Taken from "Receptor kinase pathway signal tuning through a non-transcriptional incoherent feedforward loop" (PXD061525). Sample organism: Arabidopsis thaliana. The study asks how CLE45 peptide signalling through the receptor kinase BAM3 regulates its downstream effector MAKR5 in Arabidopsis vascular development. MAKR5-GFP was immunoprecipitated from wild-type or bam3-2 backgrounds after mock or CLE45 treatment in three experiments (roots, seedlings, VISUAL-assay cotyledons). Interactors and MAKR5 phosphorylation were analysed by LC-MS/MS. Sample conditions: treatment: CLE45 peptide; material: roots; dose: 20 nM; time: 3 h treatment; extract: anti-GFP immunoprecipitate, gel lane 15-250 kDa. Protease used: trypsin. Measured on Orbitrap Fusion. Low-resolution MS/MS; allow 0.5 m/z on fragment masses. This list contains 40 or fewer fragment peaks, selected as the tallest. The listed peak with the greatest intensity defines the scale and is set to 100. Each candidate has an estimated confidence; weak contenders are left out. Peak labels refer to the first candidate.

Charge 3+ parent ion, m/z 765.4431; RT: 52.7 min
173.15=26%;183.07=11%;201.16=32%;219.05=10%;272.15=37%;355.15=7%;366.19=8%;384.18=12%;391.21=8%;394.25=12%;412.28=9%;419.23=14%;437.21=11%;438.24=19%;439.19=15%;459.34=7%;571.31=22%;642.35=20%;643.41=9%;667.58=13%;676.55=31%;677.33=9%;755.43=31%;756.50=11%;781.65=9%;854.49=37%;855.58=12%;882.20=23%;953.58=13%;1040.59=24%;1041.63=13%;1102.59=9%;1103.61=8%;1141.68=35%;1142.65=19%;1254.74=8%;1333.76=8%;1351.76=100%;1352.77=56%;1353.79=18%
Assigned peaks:
173.15 → a2
183.07 → b2-H2O
201.16 → b2
272.15 → b3
391.21 → a4
419.23 → b4
642.35 → y6
643.41 → y6 isotope
667.58 → y13-H2O++
676.55 → y13++
755.43 → y7
756.50 → y7 isotope
781.65 → y15++
854.49 → y8
855.58 → y8 isotope
882.20 → y18++
953.58 → y9
1040.59 → y10 or b11
1141.68 → y11
1142.65 → y11 isotope
1333.76 → y13-H2O
1351.76 → y13
1352.77 → y13 isotope
Assignment: TVAFIGSGPLPLTSVVLASSHLK
Probability: 0.99
PTMs: none
Molecular formula: C106H176N26O30
Calculated mass: 2293.3046 Da
Precursor mass error: +1.3 ppm
Bond coverage: 11 of 22
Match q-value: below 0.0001